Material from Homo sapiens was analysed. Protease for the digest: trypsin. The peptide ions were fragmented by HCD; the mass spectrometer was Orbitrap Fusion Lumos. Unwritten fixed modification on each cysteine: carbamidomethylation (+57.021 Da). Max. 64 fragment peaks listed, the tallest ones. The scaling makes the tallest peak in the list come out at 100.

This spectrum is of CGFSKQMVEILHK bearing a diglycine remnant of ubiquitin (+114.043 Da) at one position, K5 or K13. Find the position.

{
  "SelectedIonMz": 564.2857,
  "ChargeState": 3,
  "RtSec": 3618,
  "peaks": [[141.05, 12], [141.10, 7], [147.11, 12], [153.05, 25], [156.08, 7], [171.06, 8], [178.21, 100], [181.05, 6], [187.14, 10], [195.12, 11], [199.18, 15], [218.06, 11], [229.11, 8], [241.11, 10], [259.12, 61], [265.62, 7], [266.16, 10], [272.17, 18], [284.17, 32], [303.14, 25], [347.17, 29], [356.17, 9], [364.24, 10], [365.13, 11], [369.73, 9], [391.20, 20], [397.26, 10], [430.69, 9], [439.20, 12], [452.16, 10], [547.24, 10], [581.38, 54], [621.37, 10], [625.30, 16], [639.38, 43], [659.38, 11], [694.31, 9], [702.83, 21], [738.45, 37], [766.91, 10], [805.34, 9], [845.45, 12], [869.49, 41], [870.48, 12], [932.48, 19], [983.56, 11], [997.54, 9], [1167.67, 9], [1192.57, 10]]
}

The peptide is CGFSK(+114.04)QMVEILHK; the site is K5. K5 fits y5 at 639.38, y6 at 738.45 and y7 at 869.49; the alternative, K13, fails to.

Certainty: almost certain
Fragment matches:
147.11 → y1
218.06 → b2
266.16 → y2-H2O
284.17 → y2
364.24 → internal ILH
365.13 → b3
369.73 → y6²⁺
397.26 → y3
452.16 → b4
621.37 → y5-H2O
639.38 → y5
738.45 → y6
805.34 → b6-NH3
869.49 → y7
997.54 → y8